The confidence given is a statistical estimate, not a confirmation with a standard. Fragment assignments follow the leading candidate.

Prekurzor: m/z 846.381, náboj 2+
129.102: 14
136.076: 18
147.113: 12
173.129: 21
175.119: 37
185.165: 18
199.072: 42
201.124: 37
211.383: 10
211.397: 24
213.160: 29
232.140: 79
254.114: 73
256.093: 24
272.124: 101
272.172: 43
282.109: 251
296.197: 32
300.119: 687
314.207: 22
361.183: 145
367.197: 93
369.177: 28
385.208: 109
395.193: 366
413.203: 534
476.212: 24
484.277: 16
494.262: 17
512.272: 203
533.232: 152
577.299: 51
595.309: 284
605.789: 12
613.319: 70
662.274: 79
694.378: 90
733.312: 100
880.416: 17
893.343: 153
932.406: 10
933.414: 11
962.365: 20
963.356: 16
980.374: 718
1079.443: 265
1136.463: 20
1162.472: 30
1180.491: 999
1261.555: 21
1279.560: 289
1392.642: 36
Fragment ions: 1180.491 -> y11; 980.374 -> y9; 300.119 -> b3; 413.203 -> b4; 395.193 -> b4-H2O; 1279.560 -> y12; 595.309 -> b6-H2O; 1079.443 -> y10; 282.109 -> b3-H2O; 512.272 -> b5; 893.343 -> y8; 533.232 -> y5; 361.183 -> y3; 385.208 -> a4; 272.124 -> a3; 733.312 -> y7; 694.378 -> b7-H2O; 232.140 -> y2; 662.274 -> y6; 613.319 -> b6; 199.072 -> b2; 201.124 -> internal VT; 175.119 -> y1; 1392.642 -> y13; 296.197 -> internal TLV-H2O; 1162.472 -> y11-H2O; 213.160 -> internal LV; 476.212 -> y4; 314.207 -> internal TLV; 1261.555 -> y12-H2O; 173.129 -> internal VT-CO; 962.365 -> y9-H2O; 185.165 -> internal LV-CO; 494.262 -> b5-H2O; 963.356 -> y9-NH3; 484.277 -> a5
Candidates, best first: {"(+26.02)-DGTLVTVSC(+57.02)AEGDEGR": 0.85}
Modifications: an acetaldehyde adduct on the N-terminus and carbamidomethylation on C9
Bonds covered: 14 of 15
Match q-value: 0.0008
From protein: Phosphoenolpyruvate synthase (ppsA, Q0KA33)
Species: Cupriavidus necator
Precursor neutral mass: 1690.747 Da
Residues whose order the peaks leave open: D1-G2

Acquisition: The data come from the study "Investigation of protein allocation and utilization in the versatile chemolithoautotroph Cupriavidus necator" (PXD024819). The sample comes from Cupriavidus necator H16. Sample conditions: strain: H16 (DSM 428); genome: GCA_000009285.2; material: whole cells; setting: chemostat steady state; medium: minimal medium, ammonium limitation (fructose carbon source); dilution rate: 0.20 per hour. The proteins had been digested by trypsin. The spectra come from Q Exactive HF, and fragmentation was by HCD.